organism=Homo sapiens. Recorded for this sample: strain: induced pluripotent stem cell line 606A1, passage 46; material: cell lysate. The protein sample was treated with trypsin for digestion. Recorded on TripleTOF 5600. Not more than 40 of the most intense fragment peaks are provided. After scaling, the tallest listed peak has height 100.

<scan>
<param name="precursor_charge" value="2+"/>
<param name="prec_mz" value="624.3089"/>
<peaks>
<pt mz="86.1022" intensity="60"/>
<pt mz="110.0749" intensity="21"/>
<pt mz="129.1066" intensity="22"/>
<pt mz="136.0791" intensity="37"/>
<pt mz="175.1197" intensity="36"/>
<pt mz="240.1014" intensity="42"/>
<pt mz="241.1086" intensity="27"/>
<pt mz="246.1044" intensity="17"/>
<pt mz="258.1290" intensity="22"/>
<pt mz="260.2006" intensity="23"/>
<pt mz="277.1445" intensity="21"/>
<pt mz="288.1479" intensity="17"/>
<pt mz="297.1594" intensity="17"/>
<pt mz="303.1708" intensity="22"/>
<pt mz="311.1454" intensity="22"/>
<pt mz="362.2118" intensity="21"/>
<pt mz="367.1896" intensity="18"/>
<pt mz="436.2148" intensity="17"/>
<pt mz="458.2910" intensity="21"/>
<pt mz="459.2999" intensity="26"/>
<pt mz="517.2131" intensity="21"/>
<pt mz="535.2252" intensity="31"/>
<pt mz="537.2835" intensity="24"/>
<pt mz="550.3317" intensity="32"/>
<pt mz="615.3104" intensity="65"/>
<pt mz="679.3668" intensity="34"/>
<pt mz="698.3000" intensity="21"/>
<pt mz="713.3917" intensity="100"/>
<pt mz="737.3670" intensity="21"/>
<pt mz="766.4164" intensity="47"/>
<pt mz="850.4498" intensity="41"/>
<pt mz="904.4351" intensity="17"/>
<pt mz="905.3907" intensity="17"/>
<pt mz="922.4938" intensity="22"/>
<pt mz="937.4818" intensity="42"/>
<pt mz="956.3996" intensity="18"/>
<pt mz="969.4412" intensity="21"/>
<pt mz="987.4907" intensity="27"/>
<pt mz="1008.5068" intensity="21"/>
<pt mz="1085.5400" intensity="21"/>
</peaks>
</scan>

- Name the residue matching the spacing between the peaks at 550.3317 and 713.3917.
  It works out to 163.0600, which fits tyrosine (Y) (residue mass 163.0633).

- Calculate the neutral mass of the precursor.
  Using (m/z − 1.00728) × 2, the mass is 1246.603 Da.

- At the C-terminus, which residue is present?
  Arginine, written R.

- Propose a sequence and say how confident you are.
  [Gln->pyro-Glu]-QQASHYLYVR
P(correct): 99%

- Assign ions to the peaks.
  y5 = 713.3917, precursor-H2O(2+) = 615.3104, b2 = 240.1014, y7 = 937.4818, y6 = 850.4498, y1 = 175.1197, y4 = 550.3317, b5 = 535.2252, b5-H2O = 517.2131, b6 = 698.3000, y8 = 1008.5068